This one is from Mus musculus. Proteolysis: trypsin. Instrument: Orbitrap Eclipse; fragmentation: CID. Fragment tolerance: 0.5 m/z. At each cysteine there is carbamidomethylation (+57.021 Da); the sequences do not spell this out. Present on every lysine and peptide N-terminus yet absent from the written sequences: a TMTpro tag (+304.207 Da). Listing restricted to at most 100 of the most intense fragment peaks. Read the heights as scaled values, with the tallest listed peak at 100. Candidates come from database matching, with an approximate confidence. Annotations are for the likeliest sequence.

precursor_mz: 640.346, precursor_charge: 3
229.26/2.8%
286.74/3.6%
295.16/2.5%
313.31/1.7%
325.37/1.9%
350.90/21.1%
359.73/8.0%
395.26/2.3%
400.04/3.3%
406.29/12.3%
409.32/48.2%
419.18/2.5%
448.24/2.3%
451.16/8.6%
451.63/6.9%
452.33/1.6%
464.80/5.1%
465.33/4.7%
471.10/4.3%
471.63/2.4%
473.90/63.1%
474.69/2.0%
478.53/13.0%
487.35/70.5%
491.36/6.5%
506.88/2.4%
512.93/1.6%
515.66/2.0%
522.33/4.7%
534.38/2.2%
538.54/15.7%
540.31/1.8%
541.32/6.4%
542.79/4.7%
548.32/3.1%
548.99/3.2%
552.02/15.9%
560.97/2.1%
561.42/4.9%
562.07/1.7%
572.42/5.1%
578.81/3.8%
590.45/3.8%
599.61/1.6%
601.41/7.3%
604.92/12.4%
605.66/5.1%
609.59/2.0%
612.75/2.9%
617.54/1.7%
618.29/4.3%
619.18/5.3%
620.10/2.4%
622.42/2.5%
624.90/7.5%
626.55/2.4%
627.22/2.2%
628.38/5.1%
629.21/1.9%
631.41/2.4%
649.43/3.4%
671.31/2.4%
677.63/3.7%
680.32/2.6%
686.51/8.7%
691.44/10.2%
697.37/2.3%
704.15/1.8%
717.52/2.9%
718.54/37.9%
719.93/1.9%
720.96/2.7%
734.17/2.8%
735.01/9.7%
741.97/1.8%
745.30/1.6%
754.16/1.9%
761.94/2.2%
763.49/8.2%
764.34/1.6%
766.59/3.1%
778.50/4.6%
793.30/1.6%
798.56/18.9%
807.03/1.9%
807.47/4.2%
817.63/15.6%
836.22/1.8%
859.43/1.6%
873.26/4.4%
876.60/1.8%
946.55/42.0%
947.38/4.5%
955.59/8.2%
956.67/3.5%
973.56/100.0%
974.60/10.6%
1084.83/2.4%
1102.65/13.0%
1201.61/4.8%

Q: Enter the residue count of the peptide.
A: 14 amino acid residues.

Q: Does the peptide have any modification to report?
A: No, none.

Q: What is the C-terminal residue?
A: Residue: arginine (R).

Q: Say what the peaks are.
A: 406.29 [b1], 409.32 [b5++], 473.90 [b6++], 478.53 [y8-H2O++], 487.35 [y8++], 522.33 [b7++], 548.32 [y4], 552.02 [y9++], 572.42 [b3-H2O], 590.45 [b3], 601.41 [y10++], 631.41 [y5-H2O], 649.43 [y5], 686.51 [b10++], 718.54 [b4], 763.49 [y6], 764.34 [y6 isotope], 798.56 [b12-H2O++], 807.47 [b12++], 817.63 [b5], 946.55 [b6], 947.38 [b6 isotope], 955.59 [y8-H2O], 956.67 [y8-H2O isotope], 973.56 [y8], 974.60 [y8 isotope], 1102.65 [y9], 1201.61 [y10]

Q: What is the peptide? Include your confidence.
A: TPSQVEPLNTEIMR
How sure: firm

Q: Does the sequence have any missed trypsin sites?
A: There are none.